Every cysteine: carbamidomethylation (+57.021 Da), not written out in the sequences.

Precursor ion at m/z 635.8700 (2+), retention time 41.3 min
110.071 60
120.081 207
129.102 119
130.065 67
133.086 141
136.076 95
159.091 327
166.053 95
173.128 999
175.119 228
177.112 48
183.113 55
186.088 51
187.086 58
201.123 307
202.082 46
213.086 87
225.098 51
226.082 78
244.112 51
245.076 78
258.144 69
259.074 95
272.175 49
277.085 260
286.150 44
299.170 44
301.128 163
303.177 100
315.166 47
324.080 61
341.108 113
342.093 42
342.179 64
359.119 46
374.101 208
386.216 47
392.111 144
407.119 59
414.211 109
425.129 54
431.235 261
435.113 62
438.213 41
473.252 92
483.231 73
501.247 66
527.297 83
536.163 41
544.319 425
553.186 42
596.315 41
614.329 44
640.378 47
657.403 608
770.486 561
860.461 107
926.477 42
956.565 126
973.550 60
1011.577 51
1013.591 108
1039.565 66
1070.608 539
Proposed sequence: SLGGWLLIQQR [0.99]
Modifications: none | Formula: C58H95N17O15 | Error: +4.8 ppm | Explained intensity: 64% | Bonds covered: 9 of 10 | Order not fixed by the main ion series: S1-L2
Peak annotations:
immonium W	159.091
a2	173.128
y1	175.119
b2-H2O	183.113
b2	201.123
b3	258.144
y2-NH3	286.150
internal GGW	301.128
y2	303.177
b4	315.166
y3-NH3	414.211
y3	431.235
a5	473.252
b5-H2O	483.231
b5	501.247
y4-NH3	527.297
y4	544.319
b6-H2O	596.315
b6	614.329
y5-NH3	640.378
y5	657.403
y6	770.486
y7	956.565
y8	1013.591
y9	1070.608

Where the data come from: The sample analysed here came from Homo sapiens. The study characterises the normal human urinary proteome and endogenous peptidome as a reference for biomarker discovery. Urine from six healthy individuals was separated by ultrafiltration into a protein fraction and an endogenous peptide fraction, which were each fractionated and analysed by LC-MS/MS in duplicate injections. Sample conditions: material: urine; clinical group: healthy; extract: protein fraction (ultrafiltration retentate, digested); fraction: fraction 6; method: LC-MS/MS, Q Exactive. For these spectra the fragmentation method was HCD.